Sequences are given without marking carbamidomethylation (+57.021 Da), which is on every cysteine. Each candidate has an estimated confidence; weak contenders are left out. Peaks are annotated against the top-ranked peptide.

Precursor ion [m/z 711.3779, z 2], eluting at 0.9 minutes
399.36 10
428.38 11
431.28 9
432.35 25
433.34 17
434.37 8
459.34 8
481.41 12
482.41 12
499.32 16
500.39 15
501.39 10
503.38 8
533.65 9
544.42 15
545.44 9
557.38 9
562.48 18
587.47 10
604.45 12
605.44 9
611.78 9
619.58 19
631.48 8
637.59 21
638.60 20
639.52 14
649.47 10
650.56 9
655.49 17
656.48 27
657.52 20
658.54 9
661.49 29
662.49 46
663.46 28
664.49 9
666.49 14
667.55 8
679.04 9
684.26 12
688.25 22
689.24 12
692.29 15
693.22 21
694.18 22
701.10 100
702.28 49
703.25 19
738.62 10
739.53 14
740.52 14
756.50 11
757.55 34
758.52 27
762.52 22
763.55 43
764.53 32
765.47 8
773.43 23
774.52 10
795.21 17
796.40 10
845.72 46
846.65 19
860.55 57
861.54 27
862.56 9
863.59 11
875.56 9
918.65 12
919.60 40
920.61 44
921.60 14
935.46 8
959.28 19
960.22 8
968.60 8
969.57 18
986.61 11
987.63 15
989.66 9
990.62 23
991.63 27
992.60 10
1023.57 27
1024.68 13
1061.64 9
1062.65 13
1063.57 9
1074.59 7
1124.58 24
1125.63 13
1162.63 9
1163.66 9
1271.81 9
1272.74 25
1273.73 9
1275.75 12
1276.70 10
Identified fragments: y4 at 459.34, y5 at 587.47, y7 at 773.43, y8 at 860.55, y9 at 1023.57, y10 at 1124.58, b4 at 399.36, b6 at 649.47, b11 at 1162.63, b12 at 1275.75, y9-H2O(2+) at 503.38, b5-H2O at 544.42, b6-H2O at 631.48, b10-NH3 at 1074.59, a9 at 935.46, y7 13C at 774.52, y8 13C at 861.54, y9 13C at 1024.68, y10 13C at 1125.63, b12 13C at 1276.70
ID: LAITYSADQQALK [secure]
Error: -10.5 ppm; Measured neutral mass: 1420.741 Da; Order not fixed by the main ion series: L1-I3, A7-D8, Q10-A11

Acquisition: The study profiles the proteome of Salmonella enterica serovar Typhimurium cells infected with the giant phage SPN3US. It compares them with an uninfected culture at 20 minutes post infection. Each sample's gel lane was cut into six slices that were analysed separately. Cleaved with trypsin. Mass spectrometer: LTQ Orbitrap Velos. Fragment masses are of low resolution, good to about 0.5 m/z.